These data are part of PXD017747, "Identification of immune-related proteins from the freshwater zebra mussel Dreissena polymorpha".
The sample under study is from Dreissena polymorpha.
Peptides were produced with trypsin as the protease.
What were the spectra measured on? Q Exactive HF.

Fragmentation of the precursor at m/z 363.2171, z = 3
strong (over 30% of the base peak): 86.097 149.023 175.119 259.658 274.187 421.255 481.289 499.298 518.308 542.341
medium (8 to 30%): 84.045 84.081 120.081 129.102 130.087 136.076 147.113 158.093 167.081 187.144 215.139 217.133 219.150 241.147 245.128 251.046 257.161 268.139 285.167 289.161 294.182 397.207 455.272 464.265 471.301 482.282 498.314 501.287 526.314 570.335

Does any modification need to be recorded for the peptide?
No modifications to list.

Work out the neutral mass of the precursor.
With 1.00728 as the proton mass, (m/z − 1.00728) × 3 = 1086.629 Da.

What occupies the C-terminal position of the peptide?
Arginine, i.e. R.

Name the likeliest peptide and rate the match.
{"QRLTAPFVR": "near certain"}

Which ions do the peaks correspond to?
imm. Q-NH3 84.05
imm. L/I 86.10
imm. F 120.08
y1-NH3 158.09
y1 175.12
int LT-CO 187.14
int LT 215.14
int PF-CO 217.13
b4-H2O++ 241.15
int PF 245.13
y2-NH3 257.16
y4++ 259.66
b2-NH3 268.14
y2 274.19
b2 285.17
y3 421.26
a4 471.30
b4-H2O 481.29
b4 499.30
y4 518.31
a5 542.34
b5 570.34

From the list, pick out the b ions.
b2, b4 and b5.